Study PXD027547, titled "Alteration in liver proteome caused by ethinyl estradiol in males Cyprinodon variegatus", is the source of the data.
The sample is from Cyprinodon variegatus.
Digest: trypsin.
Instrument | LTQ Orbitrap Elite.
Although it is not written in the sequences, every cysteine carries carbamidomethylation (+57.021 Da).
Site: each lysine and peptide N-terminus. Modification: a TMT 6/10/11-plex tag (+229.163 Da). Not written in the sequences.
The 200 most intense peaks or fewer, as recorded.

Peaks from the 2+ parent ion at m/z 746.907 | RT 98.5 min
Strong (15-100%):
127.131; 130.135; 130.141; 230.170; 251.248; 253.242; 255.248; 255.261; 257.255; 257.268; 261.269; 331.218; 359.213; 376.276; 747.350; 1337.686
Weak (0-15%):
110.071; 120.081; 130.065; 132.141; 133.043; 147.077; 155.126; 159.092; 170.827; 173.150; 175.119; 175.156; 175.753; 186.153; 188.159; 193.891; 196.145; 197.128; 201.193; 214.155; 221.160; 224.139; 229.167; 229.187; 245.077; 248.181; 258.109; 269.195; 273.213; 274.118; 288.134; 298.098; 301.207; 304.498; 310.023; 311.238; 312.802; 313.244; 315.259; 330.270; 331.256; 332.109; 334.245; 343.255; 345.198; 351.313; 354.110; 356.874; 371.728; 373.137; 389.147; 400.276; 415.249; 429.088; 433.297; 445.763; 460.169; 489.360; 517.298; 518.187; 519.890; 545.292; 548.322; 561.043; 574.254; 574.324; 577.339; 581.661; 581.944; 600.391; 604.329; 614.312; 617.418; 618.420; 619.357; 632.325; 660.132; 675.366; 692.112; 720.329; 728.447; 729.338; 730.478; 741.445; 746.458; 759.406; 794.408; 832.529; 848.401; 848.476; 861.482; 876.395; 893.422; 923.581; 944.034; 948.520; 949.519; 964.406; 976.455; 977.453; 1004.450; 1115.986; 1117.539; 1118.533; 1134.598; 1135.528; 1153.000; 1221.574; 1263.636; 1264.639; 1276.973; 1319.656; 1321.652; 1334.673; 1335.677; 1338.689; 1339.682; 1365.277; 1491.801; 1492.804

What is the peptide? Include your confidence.
EWSDEQLK - 0.99

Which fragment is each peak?
127.131: reporter
130.135: reporter
130.141: reporter
159.092: imm(W)
230.170: intact tag
331.218: a1
359.213: b1
376.276: y1
489.360: y2
517.298: a2
545.292: b2
600.391: y3-NH3
604.329: a3
614.312: b3-H2O
617.418: y3
618.420: y3 isotope
632.325: b3
728.447: y4-H2O
729.338: b4-H2O
848.401: a5
861.482: y5
876.395: b5
948.520: y6
949.519: y6 isotope
976.455: a6
977.453: a6 isotope
1004.450: b6
1117.539: b7
1118.533: b7 isotope
1134.598: y7
1492.804: precursor